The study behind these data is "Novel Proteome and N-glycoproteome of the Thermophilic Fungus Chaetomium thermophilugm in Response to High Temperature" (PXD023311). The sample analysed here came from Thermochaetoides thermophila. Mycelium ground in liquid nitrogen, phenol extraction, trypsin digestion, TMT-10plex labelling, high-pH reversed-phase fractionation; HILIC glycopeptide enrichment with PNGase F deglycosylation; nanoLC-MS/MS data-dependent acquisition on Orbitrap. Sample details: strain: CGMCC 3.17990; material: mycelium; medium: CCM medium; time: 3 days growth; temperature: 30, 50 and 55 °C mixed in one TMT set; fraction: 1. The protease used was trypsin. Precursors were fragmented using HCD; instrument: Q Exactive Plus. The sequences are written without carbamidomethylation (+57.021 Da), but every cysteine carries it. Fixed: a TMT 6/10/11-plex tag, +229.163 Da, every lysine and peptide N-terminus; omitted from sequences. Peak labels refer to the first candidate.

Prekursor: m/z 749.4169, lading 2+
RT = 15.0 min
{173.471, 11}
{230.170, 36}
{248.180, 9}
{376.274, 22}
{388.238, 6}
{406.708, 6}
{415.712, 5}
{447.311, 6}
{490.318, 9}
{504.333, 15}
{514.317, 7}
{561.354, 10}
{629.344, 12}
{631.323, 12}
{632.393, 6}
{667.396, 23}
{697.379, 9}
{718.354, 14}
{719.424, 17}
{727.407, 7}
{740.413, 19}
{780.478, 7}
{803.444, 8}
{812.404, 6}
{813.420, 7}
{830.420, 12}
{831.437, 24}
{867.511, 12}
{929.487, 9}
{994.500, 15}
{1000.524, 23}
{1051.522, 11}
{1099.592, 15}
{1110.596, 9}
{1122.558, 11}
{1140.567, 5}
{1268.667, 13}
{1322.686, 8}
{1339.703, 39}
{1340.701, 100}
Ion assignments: y1 at 376.274, y2 at 447.311, y3 at 504.333, y4 at 667.396, y5 at 780.478, y6 at 867.511, y9 at 1110.596, b2 at 388.238, b5 at 631.323, b6 at 718.354, b7 at 831.437, b8 at 994.500, b9 at 1051.522, b10 at 1122.558, b7-H2O at 813.420, a7 at 803.444, precursor-H2O++ at 740.413, cleaved tag at 230.170
Possible sequences:
  GTGGESIYGAK	almost certain
PTMs: only the fixed ones; Molecular formula: C60[13C]8H110N14[15N]2O21; Precursor error: -3.2 ppm; Explained intensity: 43%; Bonds covered: 7 of 10; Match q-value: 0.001; Protein: peptidylprolyl isomerase (CTHT_0046150, G0S9J9); Position in protein: 93-103; Species: Chaetomium thermophilum; Observed mass: 1496.819 Da; Residues whose order the peaks leave open: G1-T2, G3-E5